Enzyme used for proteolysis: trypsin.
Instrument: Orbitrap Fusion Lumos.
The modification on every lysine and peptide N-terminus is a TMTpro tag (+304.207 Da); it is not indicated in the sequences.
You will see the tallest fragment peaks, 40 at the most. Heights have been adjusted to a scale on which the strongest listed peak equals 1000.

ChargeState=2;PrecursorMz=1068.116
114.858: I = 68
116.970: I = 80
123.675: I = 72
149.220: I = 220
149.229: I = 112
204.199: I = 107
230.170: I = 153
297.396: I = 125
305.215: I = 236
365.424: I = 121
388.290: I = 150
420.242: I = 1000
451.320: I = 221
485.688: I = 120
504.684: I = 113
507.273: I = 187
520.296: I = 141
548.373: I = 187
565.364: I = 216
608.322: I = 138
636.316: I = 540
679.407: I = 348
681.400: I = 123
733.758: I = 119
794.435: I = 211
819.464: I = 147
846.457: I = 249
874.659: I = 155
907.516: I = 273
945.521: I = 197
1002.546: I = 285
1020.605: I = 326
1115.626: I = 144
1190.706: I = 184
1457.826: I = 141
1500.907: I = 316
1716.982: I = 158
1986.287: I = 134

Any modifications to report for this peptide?
Yes, the peptide is modified: deamidation on N1.

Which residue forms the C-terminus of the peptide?
Lysine [K].

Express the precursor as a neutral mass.
The m/z less the proton mass (1.00728), all multiplied by 2, is 2134.217 Da.

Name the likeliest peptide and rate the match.
N(+0.98)SEPLVGIILDNGGK 0.99

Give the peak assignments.
305.22 cleaved tag, 420.24 b1, 451.32 y1, 507.27 b2, 565.36 y3, 608.32 a3, 636.32 b3, 679.41 y4, 794.44 y5, 846.46 b5, 907.52 y6, 945.52 b6, 1002.55 b7, 1020.61 y7, 1115.63 b8, 1190.71 y9

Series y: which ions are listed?
y1, y3, y4, y5, y6, y7 and y9.

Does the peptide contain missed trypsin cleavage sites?
Zero.

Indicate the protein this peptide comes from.
Collagen alpha-1(XIV) chain (Col14a1, Q80X19), residues 1313 to 1327.